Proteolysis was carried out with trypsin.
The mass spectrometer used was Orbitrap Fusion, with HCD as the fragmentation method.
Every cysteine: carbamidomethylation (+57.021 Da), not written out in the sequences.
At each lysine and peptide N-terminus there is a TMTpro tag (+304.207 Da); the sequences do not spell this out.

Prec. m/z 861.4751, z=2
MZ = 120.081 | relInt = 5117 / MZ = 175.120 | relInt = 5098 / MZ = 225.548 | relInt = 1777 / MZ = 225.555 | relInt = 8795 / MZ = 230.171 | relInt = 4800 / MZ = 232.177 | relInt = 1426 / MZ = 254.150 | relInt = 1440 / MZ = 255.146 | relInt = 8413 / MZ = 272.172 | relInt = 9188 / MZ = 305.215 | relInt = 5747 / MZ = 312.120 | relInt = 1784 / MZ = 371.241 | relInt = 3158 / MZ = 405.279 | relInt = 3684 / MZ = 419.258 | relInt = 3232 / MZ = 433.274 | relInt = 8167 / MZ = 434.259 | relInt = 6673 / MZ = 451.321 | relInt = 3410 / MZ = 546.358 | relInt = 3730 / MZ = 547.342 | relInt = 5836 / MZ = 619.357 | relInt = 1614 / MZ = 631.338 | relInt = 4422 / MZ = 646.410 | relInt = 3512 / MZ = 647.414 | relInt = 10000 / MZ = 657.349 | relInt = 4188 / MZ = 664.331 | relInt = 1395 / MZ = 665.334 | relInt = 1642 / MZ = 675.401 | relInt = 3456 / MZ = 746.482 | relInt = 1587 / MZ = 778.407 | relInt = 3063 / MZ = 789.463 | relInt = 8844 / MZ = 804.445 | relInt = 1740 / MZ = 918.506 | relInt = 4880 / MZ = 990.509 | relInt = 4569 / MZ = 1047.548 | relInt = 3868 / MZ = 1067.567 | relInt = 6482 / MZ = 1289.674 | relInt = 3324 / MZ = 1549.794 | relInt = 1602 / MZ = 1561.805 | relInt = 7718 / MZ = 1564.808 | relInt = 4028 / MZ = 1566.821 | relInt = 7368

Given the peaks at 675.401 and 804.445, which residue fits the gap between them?
Subtraction gives 129.044, which matches the residue mass of glutamate (E) (129.043).

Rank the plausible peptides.
QLEEEGITFVPR
Estimated confidence: 99%
Also possible: none

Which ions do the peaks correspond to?
imm. F (120.081); y1 (175.120); y2-NH3 (255.146); y2 (272.172); tag ion (305.215); y3 (371.241); a1 (405.279); b1 (433.274); b2 (546.358); y5 (619.357); b3 (675.401); y7 (789.463); b4 (804.445); y8 (918.506); b6 (990.509); y9 (1047.548); y11 (1289.674)

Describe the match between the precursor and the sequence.
theoretical_mz=861.4733; error=+2.1 ppm.

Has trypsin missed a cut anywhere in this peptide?
There are none.